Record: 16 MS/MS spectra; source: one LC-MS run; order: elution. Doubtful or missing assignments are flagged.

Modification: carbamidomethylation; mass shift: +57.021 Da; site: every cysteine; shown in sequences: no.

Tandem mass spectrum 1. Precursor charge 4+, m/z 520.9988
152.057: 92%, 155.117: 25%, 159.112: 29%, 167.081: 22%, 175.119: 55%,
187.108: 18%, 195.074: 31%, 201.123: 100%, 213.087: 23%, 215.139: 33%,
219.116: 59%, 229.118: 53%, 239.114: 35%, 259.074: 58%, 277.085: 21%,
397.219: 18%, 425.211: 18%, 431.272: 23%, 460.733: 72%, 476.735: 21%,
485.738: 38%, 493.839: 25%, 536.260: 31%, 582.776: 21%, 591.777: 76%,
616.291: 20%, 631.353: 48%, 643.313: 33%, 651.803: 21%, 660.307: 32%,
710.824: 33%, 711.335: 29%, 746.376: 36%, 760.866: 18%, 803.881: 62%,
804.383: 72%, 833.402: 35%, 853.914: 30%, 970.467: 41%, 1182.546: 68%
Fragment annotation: internal VS-CO at 159.112 | y1 at 175.119 | internal VS at 187.108 | a2 at 201.123 | internal PD at 213.087 | b2 at 229.118 | internal TH at 239.114 | internal EM[Oxidation]-H2O at 259.074 | internal EM[Oxidation] at 277.085 | internal SVTH at 425.211 | y3 at 431.272 | y8-H2O++ at 476.735 | y8++ at 485.738 | y14+++ at 536.260 | y10-H2O++ at 582.776 | y10++ at 591.777 | y5 at 631.353 | b6-H2O at 643.313 | y11++ at 660.307 | y12++ at 710.824 | y6 at 746.376 | y14++ at 803.881 | y14++ 13C at 804.383 | y7 at 833.402 | y8 at 970.467 | y10 at 1182.546
Candidate: VEM[Oxidation]VSVTHPDHSDAEQKR
Estimated probability: 99%
PTMs: oxidation on M3
From protein: Serine--tRNA ligase (serS, Q5LR07)

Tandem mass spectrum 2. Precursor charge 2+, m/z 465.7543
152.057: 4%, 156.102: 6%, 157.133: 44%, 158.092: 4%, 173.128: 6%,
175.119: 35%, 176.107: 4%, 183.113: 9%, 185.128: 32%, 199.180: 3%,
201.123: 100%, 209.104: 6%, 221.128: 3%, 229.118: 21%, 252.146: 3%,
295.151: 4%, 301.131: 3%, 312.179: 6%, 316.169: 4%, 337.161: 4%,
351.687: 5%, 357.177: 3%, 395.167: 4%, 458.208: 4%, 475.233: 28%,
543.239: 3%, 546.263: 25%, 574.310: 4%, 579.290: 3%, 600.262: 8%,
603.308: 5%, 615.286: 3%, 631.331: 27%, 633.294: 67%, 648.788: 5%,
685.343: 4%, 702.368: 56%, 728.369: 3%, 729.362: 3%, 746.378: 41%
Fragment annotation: a2 at 157.133 | y1-NH3 at 158.092 | internal LS-CO at 173.128 | y1 at 175.119 | internal LS-H2O at 183.113 | b2 at 185.128 | internal LS at 201.123 | y5 at 546.263 | y6-H2O at 615.286 | y6 at 633.294 | y7-H2O at 728.369 | y7 at 746.378
Candidate: ALLSAGQDR
Estimated probability: 99%
PTMs: none
From protein: Peptidase, M48 family (SPO2590, Q5LQA3)
Probable second peptide in the scan: DIAGVYHR, charge 2, m/z 465.74; its peaks: b2 at 229.118 | y2 at 312.179 | b4 at 357.177 | y4 at 574.310 | y5 at 631.331 | y6 at 702.368

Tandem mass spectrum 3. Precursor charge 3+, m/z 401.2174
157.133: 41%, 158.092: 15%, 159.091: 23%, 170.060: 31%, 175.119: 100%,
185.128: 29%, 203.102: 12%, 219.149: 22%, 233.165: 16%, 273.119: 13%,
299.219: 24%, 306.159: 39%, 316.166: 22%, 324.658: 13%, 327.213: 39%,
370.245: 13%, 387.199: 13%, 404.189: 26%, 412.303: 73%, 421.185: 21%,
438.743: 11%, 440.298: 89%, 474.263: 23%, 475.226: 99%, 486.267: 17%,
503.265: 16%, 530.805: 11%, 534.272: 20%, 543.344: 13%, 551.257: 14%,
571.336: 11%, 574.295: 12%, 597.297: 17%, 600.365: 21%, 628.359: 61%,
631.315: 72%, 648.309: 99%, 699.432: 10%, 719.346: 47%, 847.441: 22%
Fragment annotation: y1-NH3 at 158.092 | y1 at 175.119 | y2-NH3 at 273.119 | a3 at 299.219 | b3 at 327.213 | y3 at 404.189 | a4 at 412.303 | b4 at 440.298 | y4 at 475.226 | a5 at 543.344 | b5 at 571.336 | y5 at 574.295 | a6 at 600.365 | b6 at 628.359 | y6 at 631.315
Candidate: RGLIMGVANDR
Estimated probability: 90%
PTMs: none
From protein: Enoyl-[acyl-carrier-protein] reductase [NADH] (fabI-3, Q5LKE2)
Probable second peptide in the scan: IAAVKAPGFGDR, charge 3, m/z 401.23; its peaks: b2 at 185.128 | y5 at 551.257 | y6 at 648.309 | y7 at 719.346 | y8 at 847.441

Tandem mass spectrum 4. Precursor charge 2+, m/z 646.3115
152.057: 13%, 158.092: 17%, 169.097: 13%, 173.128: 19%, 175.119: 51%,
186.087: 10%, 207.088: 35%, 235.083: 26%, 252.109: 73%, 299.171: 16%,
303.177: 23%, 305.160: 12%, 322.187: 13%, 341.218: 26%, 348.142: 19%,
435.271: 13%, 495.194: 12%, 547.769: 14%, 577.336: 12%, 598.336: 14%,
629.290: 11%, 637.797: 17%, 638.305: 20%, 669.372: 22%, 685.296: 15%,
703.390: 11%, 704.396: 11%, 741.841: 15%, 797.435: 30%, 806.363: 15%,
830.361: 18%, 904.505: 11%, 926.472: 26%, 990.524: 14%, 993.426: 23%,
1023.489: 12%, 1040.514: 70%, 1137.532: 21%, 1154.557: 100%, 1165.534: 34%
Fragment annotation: y1-NH3 at 158.092 | y1 at 175.119 | b2-NH3 at 235.083 | b2 at 252.109 | y2-NH3 at 305.160 | y2 at 322.187 | b3-H2O at 348.142 | y3 at 435.271 | b4 at 495.194 | y4 at 598.336 | precursor-NH3++ at 637.797 | y5 at 669.372 | y6 at 797.435 | y7 at 926.472 | y8-NH3 at 1023.489 | y8 at 1040.514 | y9-NH3 at 1137.532 | y9 at 1154.557
Candidate: HNNEQAYLFR
Estimated probability: 99%
PTMs: none
From protein: Formate dehydrogenase, alpha subunit, putative (SPO1796, Q5LSH2)

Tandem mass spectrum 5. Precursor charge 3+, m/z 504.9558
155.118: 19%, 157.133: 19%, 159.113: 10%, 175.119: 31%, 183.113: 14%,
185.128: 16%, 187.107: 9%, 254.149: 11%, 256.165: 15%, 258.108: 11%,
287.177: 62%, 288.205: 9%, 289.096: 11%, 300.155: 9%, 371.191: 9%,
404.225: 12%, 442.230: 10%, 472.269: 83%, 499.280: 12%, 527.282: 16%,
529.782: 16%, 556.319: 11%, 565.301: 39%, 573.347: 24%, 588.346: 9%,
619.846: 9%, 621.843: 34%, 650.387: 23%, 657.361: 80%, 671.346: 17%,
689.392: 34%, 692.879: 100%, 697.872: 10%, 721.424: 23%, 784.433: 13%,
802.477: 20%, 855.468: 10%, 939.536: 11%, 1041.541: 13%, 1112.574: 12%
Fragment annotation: internal AL-CO at 157.133 | y1 at 175.119 | b2-NH3 at 183.113 | internal AL at 185.128 | b3-NH3 at 254.149 | internal AAL at 256.165 | internal ADA at 258.108 | y4++ at 287.177 | y2 at 288.205 | internal LAD at 300.155 | y8++ at 472.269 | precursor-NH3+++ at 499.280 | y9++ at 529.782 | y4-NH3 at 556.319 | y10++ at 565.301 | y4 at 573.347 | y11++ at 621.843 | y12++ at 657.361 | y5-NH3 at 671.346 | y13++ at 692.879 | y6-NH3 at 784.433 | y7-NH3 at 855.468 | y10-NH3 at 1112.574
Candidate: KAALADAALDERLR
Estimated probability: 99%
PTMs: none
From protein: Phenylalanine--tRNA ligase alpha subunit (pheS, Q5LMG9)
Probable second peptide in the scan: VSSPTTHITALTGAR, charge 3, m/z 504.61; its peaks: b2 at 187.107 | b4 at 371.191 | y4 at 404.225 | y6 at 588.346 | y7 at 689.392 | y8 at 802.477 | y9 at 939.536

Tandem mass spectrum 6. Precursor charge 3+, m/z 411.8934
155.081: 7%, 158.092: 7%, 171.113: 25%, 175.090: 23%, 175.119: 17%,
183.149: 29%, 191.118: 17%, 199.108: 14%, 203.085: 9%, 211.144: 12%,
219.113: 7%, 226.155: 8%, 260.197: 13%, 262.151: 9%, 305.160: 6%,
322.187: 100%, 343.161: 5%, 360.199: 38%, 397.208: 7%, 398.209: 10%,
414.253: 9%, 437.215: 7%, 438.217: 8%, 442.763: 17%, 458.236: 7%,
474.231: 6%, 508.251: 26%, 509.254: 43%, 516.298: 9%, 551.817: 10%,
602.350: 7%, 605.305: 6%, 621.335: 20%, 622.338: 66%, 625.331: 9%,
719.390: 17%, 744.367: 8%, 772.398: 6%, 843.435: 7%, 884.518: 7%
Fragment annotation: a2 at 175.090 | b2 at 203.085 | y2 at 260.197 | y7++ at 414.253 | y8++ at 442.763 | y9++ at 516.298 | y10++ at 551.817 | y5 at 602.350 | y8 at 884.518
Candidate: MAFGPKDQVLK
Estimated probability: 99%
PTMs: none
From protein: Type I secretion system ATPase (SPO3728, Q5LM36)

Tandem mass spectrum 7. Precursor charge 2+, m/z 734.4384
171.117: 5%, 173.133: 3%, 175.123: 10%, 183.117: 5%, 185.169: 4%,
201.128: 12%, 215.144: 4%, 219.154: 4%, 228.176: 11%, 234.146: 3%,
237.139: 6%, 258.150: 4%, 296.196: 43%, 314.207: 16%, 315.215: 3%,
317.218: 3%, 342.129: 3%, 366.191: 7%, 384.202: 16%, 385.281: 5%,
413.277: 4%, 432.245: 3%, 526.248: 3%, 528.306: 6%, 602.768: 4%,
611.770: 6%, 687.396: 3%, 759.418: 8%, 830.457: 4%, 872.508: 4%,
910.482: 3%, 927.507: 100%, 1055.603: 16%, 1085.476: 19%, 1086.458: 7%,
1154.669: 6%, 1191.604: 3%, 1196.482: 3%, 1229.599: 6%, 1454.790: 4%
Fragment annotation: b3-H2O at 296.196 | b3 at 314.207 | a4 at 385.281 | b4 at 413.277 | y10++ at 528.306 | y7 at 759.418 | y8 at 830.457 | y9-NH3 at 910.482 | y9 at 927.507 | y10 at 1055.603 | y11 at 1154.669
Candidate: VTIVKPAPMATALR
Estimated probability: 90%
PTMs: none
From protein: Oxidoreductase, short-chain dehydrogenase/reductase family (SPO2679, Q5LQ17)

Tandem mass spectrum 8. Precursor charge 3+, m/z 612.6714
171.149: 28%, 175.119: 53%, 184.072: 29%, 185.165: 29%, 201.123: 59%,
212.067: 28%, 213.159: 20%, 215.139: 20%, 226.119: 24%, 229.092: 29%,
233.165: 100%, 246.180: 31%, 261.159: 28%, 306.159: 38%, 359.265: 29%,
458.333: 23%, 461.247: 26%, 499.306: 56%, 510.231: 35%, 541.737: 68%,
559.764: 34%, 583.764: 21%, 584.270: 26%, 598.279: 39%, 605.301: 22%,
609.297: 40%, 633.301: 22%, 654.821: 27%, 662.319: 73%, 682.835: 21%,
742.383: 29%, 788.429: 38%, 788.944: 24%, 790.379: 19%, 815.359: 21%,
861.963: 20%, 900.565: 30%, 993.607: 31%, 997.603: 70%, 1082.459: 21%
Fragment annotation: a2 at 233.165 | y2 at 246.180 | b2 at 261.159 | y3 at 359.265 | y4 at 458.333 | y14++ at 788.429 | y15++ at 861.963 | y9 at 993.607
Candidate: IFTDQTHGIEHVVLVK
Estimated probability: 90%
PTMs: none
From protein: 3,4-dihydroxy-2-butanone 4-phosphate synthase (ribB, Q5LSK6)

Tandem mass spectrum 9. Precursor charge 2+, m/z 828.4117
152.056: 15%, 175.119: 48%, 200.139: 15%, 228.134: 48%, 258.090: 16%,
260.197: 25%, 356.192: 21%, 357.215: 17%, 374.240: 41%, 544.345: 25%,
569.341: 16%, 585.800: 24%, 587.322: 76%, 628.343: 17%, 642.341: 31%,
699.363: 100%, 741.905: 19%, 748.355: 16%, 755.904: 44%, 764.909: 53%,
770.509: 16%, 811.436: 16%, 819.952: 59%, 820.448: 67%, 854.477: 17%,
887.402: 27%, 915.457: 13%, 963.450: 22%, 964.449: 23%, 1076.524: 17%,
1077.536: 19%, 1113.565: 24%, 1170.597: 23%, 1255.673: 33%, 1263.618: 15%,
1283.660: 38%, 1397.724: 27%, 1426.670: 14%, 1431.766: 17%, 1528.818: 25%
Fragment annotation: y1 at 175.119 | y3-NH3 at 356.192 | y5 at 569.341 | y10++ at 587.322 | y8 at 854.477
Candidate: GFYDYRGEVPVPTR
Estimated probability: 90%
PTMs: none
From protein: 3-hydroxybutyryl-CoA dehydrogenase (bhbD, Q5LVI4)
Probable second peptide in the scan: KPGMSRDDLLGINLK, charge 2, m/z 828.96; its peaks: y2 at 260.197 | y3 at 374.240 | y5 at 544.345 | y7 at 770.509 | b8 at 887.402 | b10 at 1113.565 | b11 at 1170.597 | b13 at 1397.724 | y13 at 1431.766 | y14 at 1528.818

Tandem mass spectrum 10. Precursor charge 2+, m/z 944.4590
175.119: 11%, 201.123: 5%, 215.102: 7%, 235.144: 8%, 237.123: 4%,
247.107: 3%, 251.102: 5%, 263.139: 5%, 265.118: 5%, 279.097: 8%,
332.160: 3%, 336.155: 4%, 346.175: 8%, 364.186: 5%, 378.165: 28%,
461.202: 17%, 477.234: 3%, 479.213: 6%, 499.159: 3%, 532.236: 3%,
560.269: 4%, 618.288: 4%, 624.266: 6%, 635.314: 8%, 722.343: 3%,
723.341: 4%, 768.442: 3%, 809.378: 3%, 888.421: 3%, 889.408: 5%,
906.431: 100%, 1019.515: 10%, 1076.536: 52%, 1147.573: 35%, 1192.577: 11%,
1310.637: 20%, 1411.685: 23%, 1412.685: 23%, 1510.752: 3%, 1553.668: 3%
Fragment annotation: y1 at 175.119 | internal VT at 201.123 | b2 at 215.102 | internal YV-CO at 235.144 | internal TY-CO at 237.123 | internal TY-H2O at 247.107 | internal DY-CO at 251.102 | internal YV at 263.139 | internal TY at 265.118 | internal DY at 279.097 | internal PYA at 332.160 | internal TYA at 336.155 | internal YVT-H2O at 346.175 | internal YVT at 364.186 | b3 at 378.165 | internal PYAE at 461.202 | b4 at 477.234 | internal DYVT at 479.213 | internal PSSPY at 532.236 | b5-H2O at 560.269 | y5-NH3 at 618.288 | y5 at 635.314 | y6 at 722.343 | b6-H2O at 723.341 | y7 at 809.378 | y8-H2O at 888.421 | y8-NH3 at 889.408 | y8 at 906.431 | y9 at 1019.515 | y10 at 1076.536 | y11 at 1147.573 | y12 at 1310.637 | y13 at 1411.685 | y13 13C at 1412.685 | y14 at 1510.752
Candidate: VDYVTYAGLPSSPYAER
Estimated probability: 99%
PTMs: none
From protein: O-acetylhomoserine aminocarboxypropyltransferase (SPO1431, Q5LTI3)

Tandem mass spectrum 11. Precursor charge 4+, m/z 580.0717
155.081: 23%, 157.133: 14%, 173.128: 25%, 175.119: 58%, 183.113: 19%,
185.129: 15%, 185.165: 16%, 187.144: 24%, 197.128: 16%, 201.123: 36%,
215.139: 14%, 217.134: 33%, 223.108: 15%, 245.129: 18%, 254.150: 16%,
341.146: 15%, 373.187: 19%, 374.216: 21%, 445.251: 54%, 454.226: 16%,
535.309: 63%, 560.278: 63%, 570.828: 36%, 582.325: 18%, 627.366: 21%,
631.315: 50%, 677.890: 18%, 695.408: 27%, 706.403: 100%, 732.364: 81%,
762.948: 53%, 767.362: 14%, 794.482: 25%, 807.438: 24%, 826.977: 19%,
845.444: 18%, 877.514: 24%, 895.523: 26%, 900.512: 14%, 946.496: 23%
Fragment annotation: a2 at 173.128 | y1 at 175.119 | b2-H2O at 183.113 | b2 at 201.123 | internal PFQ at 373.187 | y9++ at 535.309 | y10++ at 570.828 | y11++ at 627.366 | y12++ at 677.890 | y13++ at 706.403 | y14++ at 762.948 | y15++ at 826.977 | y16++ at 900.512
Candidate: ISYGPFQLGTLAPGKVEEVRR
Estimated probability: 99%
PTMs: none
From protein: Pseudouridine synthase (SPO2984, Q5LP66)
Probable second peptide in the scan: KLPDGALVTLTADAAAGR, charge 3, m/z 580.66; its peaks: y4 at 374.216 | y5 at 445.251 | y6 at 560.278 | b6 at 582.325 | y7 at 631.315 | b7 at 695.408 | y8 at 732.364 | b8 at 794.482 | y9 at 845.444 | b9 at 895.523 | y10 at 946.496

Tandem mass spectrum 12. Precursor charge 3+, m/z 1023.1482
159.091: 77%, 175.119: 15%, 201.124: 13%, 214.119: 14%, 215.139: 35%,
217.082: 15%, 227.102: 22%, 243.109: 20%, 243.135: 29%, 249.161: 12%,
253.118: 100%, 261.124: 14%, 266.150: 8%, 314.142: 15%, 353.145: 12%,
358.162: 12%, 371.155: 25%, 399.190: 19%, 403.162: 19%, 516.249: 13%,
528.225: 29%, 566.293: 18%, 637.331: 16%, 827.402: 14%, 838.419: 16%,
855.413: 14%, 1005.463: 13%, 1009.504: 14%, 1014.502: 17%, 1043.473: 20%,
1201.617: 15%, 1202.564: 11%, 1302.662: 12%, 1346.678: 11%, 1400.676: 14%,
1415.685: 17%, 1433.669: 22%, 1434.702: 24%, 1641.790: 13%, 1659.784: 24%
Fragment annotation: W immonium at 159.091 | internal VN at 214.119 | a2 at 215.139 | internal ES at 217.082 | internal PE at 227.102 | internal NQ at 243.109 | b2 at 243.135 | y2 at 253.118 | internal DEL at 358.162 | internal PSVD at 399.190 | internal WTD at 403.162 | b5-H2O at 566.293 | b6-H2O at 637.331 | b8 at 855.413 | b12 at 1346.678 | b13-H2O at 1415.685 | b13 at 1433.669 | b15-H2O at 1641.790 | b15 at 1659.784
Candidate: EIVNQAAEFSKESPEPSVDELWTDIYA
Estimated probability: 60%

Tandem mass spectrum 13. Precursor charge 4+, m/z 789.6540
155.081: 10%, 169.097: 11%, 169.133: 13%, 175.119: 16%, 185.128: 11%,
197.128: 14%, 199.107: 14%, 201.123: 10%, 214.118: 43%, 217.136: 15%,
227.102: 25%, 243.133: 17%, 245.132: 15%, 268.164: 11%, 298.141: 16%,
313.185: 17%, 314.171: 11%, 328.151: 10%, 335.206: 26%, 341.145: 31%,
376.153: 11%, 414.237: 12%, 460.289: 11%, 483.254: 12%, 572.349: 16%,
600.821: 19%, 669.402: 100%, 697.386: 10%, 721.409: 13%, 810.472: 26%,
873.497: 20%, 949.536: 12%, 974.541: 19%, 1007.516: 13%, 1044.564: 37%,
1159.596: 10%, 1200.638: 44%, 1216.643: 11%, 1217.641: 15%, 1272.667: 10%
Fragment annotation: internal PG at 155.081 | y1 at 175.119 | internal AL at 185.128 | internal EP-CO at 199.107 | internal VT at 201.123 | b2 at 214.118 | internal LM-CO at 217.136 | internal EP at 227.102 | internal LE at 243.133 | internal LM at 245.132 | internal PGL at 268.164 | b3 at 313.185 | internal ALE at 314.171 | internal PET at 328.151 | y6++ at 335.206 | b4 at 414.237 | b5-H2O at 483.254 | y5 at 572.349 | y11++ at 600.821 | y6 at 669.402 | y8 at 873.497 | y9 at 974.541 | y11 at 1200.638
Candidate: VNVTSPNGTTQAALEVLMEPETGFPGLLNR
Estimated probability: 90%
PTMs: none
From protein: Pyrroline-5-carboxylate reductase (proC, Q5LUZ1)

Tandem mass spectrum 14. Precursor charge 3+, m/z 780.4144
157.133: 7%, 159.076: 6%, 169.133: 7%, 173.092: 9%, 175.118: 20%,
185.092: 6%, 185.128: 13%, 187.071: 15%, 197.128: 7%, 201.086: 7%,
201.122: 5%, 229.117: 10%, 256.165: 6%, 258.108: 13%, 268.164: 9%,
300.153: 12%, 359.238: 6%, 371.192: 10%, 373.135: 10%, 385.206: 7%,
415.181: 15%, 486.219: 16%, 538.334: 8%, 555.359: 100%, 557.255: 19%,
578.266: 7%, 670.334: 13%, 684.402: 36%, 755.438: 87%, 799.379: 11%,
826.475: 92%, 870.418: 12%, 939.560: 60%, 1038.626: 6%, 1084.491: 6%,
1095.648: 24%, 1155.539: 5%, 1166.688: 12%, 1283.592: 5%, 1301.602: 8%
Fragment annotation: internal AL-CO at 157.133 | a2 at 159.076 | internal PV-CO at 169.133 | internal TA at 173.092 | y1 at 175.118 | internal AL at 185.128 | b2 at 187.071 | internal PV at 197.128 | internal EA at 201.086 | internal DL-CO at 201.122 | internal DL at 229.117 | internal AAL at 256.165 | internal DAA at 258.108 | internal PVA at 268.164 | b3 at 300.153 | y3 at 359.238 | internal LDAA at 371.192 | internal AALE at 385.206 | b4 at 415.181 | b5 at 486.219 | y5-NH3 at 538.334 | y5 at 555.359 | b6 at 557.255 | b7 at 670.334 | y6 at 684.402 | y7 at 755.438 | b8 at 799.379 | y8 at 826.475 | b9 at 870.418 | y9 at 939.560 | y10 at 1038.626 | b11-H2O at 1084.491 | y11 at 1095.648 | b12-H2O at 1155.539 | y12 at 1166.688 | b14-H2O at 1283.592 | b14 at 1301.602
Candidate: ADLDAALEAMTAAGVLAAEPVALR
Estimated probability: 99%
PTMs: none
From protein: Homoserine dehydrogenase (hom, Q5LSN3)

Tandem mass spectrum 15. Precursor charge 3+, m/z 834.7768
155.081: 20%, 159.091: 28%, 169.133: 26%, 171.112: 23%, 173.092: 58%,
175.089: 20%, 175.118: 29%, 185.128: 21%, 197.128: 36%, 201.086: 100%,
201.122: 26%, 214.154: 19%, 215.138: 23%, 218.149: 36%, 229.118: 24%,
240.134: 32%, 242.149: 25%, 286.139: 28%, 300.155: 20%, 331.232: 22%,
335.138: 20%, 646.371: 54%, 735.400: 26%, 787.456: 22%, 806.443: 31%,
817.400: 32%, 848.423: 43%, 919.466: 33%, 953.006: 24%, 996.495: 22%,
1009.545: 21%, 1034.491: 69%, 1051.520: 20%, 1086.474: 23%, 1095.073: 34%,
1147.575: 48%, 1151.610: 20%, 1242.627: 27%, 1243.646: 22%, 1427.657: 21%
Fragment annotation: a2 at 173.092 | b2 at 201.086 | y2-NH3 at 201.122 | y2 at 218.149 | internal ALG at 242.149 | internal LGD at 286.139 | internal ELG at 300.155 | y3 at 331.232 | y21++ at 1095.073 | y22++ at 1151.610
Candidate: AELGDLTDDIRAFDIDALGAVLAK
Estimated probability: 60%
Probable second peptide in the scan: IEKPAAVEAFDAILDASDGIMVAR, charge 3, m/z 834.77; its peaks: y1 at 175.118 | y6 at 646.371 | y8 at 848.423 | y9 at 919.466 | y10 at 1034.491 | y11 at 1147.575 | b12 at 1242.627

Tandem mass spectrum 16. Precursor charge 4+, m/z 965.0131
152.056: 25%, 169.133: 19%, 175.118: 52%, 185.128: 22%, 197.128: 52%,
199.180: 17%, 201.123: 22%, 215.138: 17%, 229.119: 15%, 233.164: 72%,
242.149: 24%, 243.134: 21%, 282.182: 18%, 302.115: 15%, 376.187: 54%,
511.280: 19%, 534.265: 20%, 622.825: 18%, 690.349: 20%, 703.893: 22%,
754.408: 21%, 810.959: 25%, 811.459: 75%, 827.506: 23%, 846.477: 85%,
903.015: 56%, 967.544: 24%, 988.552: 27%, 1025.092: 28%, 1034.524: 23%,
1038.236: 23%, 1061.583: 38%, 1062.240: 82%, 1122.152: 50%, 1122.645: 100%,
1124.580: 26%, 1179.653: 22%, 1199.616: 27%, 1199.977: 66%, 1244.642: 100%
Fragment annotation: y1 at 175.118 | a2 at 233.164 | internal ALG at 242.149 | b3 at 376.187 | y14++ at 703.893 | y15++ at 754.408 | y16++ at 810.959 | y9 at 827.506 | y17++ at 846.477 | y18++ at 903.015 | y19++ at 967.544 | b28+++ at 1034.524 | y31+++ at 1061.583 | y22++ at 1122.152 | y22++ 13C at 1122.645 | y23++ at 1179.653
Candidate: FIDWLAENDPAKVDPVIEIAITPNRPDALGVAGIAR
Estimated probability: 90%
PTMs: none
From protein: Phenylalanine--tRNA ligase beta subunit (pheT, Q5LMS3)

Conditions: Species in the dataset: Alteromonas macleodii and Ruegeria pomeroyi DSS-3. Two copiotrophic marine bacteria, Ruegeria pomeroyi DSS-3 and Alteromonas macleodii MIT1002, were grown in batch culture on glucose, acetate, or both at equal carbon equivalents. Growth, uptake, respiration and gene and protein expression were followed through the growth cycle to understand determinants of bacterial growth and carbon use efficiency. Proteomes of biological triplicates were measured by label-free LC-MS/MS. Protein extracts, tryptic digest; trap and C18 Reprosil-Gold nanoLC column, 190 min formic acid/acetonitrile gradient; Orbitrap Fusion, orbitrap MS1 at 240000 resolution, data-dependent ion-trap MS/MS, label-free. Sample conditions: strain: DSS-3; material: cells; medium: glucose + acetate. Protease used: trypsin. Instrument = Orbitrap Fusion.